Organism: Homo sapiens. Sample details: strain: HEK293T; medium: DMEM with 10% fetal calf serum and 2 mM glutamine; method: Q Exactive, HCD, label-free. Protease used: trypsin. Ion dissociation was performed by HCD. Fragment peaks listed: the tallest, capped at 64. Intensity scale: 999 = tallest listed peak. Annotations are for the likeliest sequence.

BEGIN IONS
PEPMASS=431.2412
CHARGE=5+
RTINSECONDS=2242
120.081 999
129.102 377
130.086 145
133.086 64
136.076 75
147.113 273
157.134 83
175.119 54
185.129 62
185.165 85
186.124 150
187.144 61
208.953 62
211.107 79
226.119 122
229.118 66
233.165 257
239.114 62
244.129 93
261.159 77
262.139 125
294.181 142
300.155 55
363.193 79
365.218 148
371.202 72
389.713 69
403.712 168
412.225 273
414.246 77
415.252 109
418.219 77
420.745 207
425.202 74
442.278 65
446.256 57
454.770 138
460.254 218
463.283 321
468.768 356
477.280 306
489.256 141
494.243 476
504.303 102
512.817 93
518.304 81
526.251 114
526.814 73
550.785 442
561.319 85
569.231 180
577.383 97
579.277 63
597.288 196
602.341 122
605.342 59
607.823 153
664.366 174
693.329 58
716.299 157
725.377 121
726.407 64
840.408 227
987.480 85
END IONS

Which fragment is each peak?
120.081 (b2-17^2+); 129.102 (y1-18); 130.086 (y1-17); 136.076 (imm Y); 147.113 (y1); 233.165 (int LF-28); 244.129 (y2-18); 261.159 (int LF); 262.139 (y2); 363.193 (y6^2+); 371.202 (b3); 412.225 (b7-17^2+); 425.202 (y3); 468.768 (b8-17^2+); 477.280 (b8^2+); 494.243 (y8^2+); 518.304 (b9-17^2+); 526.251 (y4); 526.814 (b9^2+); 550.785 (y9^2+); 579.277 (y5-18); 597.288 (y5); 725.377 (y6); 840.408 (y7); 987.480 (y8)

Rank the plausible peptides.
VRDKLNNLVLFDKATYDK (almost certain)

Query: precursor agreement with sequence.
The calculated m/z comes out at 431.2410, for an error of +0.4 ppm.

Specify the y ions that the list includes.
y1, y2, y3, y4, y5, y6, y7, y8 and y9.

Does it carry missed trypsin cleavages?
3 altogether: after R2, K4 and K13.

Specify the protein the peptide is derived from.
Small ribosomal subunit protein eS25 (RPS25, P62851), residues 40 to 57.